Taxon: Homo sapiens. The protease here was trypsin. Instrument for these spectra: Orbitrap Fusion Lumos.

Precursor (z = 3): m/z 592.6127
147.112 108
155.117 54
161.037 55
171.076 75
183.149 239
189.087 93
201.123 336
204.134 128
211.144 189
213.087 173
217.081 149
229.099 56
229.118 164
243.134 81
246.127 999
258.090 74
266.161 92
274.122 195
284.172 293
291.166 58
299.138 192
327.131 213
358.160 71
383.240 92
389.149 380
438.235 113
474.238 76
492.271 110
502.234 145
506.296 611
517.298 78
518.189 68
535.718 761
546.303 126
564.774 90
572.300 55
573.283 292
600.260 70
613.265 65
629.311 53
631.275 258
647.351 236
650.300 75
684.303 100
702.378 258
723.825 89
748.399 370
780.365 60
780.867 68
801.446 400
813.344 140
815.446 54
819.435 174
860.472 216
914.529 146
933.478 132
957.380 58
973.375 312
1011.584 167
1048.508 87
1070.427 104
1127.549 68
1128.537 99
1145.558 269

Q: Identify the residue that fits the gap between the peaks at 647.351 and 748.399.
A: It works out to 101.048, which fits threonine (T) (residue mass 101.048).

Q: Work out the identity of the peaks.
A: y1 = 147.11 | y2 = 284.17 | y3 = 383.24 | y4 = 546.30 | y5 = 647.35 | y6 = 748.40 | y7 = 819.44 | y8 = 933.48 | y9 = 1048.51 | y10 = 1145.56 | y10++ = 573.28 | b2 = 274.12 | b3 = 389.15 | b4 = 502.23 | b5 = 631.28 | y2-H2O = 266.16 | y10-H2O = 1127.55 | y10-NH3 = 1128.54 | y10-NH3++ = 564.77 | b5-H2O = 613.27 | a2 = 246.13 | a4 = 474.24 | int ID-CO = 201.12 | int PD = 213.09 | int ID = 229.12 | int LE = 243.13 | int PDN = 327.13 | int DLE = 358.16 | int PDNATT = 600.26

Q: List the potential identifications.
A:
1. C(+57.02)IDLEPDNATTYVHK, almost certain, 99%

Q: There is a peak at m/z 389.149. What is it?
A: At m/z 389.149 the ion is b3, which denotes the first 3 residues (CID), charge 1+.

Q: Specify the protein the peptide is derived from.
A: Mitochondrial import receptor subunit TOM70 (TOMM70, O94826), residues 502 to 516.

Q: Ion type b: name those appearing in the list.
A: b2, b3, b4 and b5.

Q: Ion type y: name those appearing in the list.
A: y1, y2, y3, y4, y5, y6, y7, y8, y9 and y10.